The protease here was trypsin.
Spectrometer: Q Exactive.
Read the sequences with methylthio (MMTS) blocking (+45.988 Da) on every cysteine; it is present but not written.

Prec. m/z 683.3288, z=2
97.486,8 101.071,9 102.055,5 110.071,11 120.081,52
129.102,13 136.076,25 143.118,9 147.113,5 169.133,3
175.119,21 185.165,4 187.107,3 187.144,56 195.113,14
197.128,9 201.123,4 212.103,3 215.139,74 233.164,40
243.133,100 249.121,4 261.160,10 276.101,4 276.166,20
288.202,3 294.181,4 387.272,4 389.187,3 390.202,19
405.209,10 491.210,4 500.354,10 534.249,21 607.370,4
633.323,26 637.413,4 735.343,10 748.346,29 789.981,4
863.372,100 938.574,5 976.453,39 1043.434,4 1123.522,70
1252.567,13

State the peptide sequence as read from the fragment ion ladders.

The uncharged mass of the precursor at m/z 683.3288 (2+) is 1364.643 Da.

y-ion series, C-terminus onward, starting at 19.018 (water plus a proton):
y1 175.119: +156.101 = R
y2 276.166: +101.047 = T
y3 405.209: +129.043 = E
y4 534.249: +129.040 = E
y5 633.323: +99.074 = V
y6 748.346: +115.023 = D
y7 863.372: +115.026 = D
y8 976.453: +113.081 = L/I
y9 1123.522: +147.069 = F
y10 1252.567: +129.045 = E
From the final y ion to the full peptide (MH+): 113.08 = L/I

The b-ion series, read from the N-terminus, with a start of 1.007 (one proton):
b2 243.133: +242.126 = a gap that fits E + L/I, or K + N (order open)
b3 390.202: +147.069 = F

Calculated mass 1364.646 Da; matched peptide LEFIDDVEETR. The mass differences alone cannot distinguish L from I.

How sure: near certain, 99%
Identified fragments: imm E = 102.055; imm F = 120.081; y1+ = 175.119; a2+ = 215.139; int. FI-CO = 233.164; b2+ = 243.133; int. FI = 261.160; y2+ = 276.166; b3+ = 390.202; y3+ = 405.209; int. FIDD = 491.210; y4+ = 534.249; y5+ = 633.323; y6+ = 748.346; y7+ = 863.372; y8+ = 976.453; y9+ = 1123.522; y10+ = 1252.567